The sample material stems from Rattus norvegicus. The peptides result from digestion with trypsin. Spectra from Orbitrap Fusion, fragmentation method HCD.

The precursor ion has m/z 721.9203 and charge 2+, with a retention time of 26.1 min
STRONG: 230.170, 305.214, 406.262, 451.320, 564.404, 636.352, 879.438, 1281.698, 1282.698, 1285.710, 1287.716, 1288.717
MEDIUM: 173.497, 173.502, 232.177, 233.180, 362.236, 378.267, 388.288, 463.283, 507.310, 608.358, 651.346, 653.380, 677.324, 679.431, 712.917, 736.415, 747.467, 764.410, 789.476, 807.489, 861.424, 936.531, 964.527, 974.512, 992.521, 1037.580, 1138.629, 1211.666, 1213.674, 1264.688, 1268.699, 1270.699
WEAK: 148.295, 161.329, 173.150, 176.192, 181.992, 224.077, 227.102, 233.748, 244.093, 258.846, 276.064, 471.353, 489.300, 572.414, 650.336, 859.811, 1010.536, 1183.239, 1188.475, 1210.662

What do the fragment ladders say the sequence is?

The 2+ precursor at m/z 721.9203 corresponds to a neutral mass of 1441.826 Da.

y series from the C-terminal end, starting value H2O + H+ (19.018):
y1 451.320: +432.302 = K(+304.21)
y2 564.404: +113.084 = L/I
y3 679.431: +115.027 = D
y4 807.489: +128.058 = Q
y5 936.531: +129.042 = E
y6 1037.580: +101.049 = T
From the final y ion to the full peptide (MH+): 405.25 = T with the terminal +304.21

The b series is read from the N-terminus and starts from a proton (1.007):
b1 406.262: +405.255 = T with the terminal +304.21
b2 507.310: +101.048 = T
b3 636.352: +129.042 = E
b4 764.410: +128.058 = Q
b5 879.438: +115.028 = D
b6 992.521: +113.083 = L/I
End of the b ladder to MH+ - H2O: 432.30 = K(+304.21)

The sequence assigned to this spectrum is (tmtpro)-TTEQDLK(tmtpro), and its computed mass is 1441.827 Da. These steps cannot tell L from I.

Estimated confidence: 99%
Interpreted peaks:
451.320 → y1
564.404 → y2
679.431 → y3
807.489 → y4
936.531 → y5
1037.580 → y6
406.262 → b1
507.310 → b2
636.352 → b3
764.410 → b4
879.438 → b5
992.521 → b6
789.476 → y4-H2O
489.300 → b2-H2O
861.424 → b5-H2O
974.512 → b6-H2O
378.267 → a1
608.358 → a3
736.415 → a4
964.527 → a6
712.917 → precursor-H2O++
244.093 → internal QD
305.214 → tag ion